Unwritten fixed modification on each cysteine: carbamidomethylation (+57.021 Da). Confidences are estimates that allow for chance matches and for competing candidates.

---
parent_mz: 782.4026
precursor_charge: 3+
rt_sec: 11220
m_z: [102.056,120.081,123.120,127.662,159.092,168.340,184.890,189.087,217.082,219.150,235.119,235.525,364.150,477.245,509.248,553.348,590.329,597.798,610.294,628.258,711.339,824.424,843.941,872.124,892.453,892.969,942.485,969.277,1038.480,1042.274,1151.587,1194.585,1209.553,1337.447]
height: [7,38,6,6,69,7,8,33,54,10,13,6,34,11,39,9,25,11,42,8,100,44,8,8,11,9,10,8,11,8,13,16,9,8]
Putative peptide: SEFVVPHLELPSWLTTGNYR 90%
Mass error: +0.3 ppm
Matched intensity: 79%
Neutral mass: 2344.186 Da
Residues the ladder does not order: S1-E2, H7-L10, P11-W13, G17-R20
What each peak is: y6 = 711.339, imm. W = 159.092, b2 = 217.082, y7 = 824.424, y5 = 610.294, y4 = 509.248, imm. F = 120.081, b3 = 364.150, a2 = 189.087, PHLEL internal = 590.329, y10 = 1194.585, PH internal = 235.119, y10²⁺ = 597.798, PHLE internal = 477.245, y15²⁺ = 892.453, y14²⁺ = 843.941, imm. E = 102.056

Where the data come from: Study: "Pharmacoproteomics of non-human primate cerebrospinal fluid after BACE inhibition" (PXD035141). Sampled organism(s): Macaca mulatta. Experimental condition: material: cerebrospinal fluid. Enzyme used for proteolysis: trypsin. Recorded with HCD fragmentation (instrument: Q Exactive).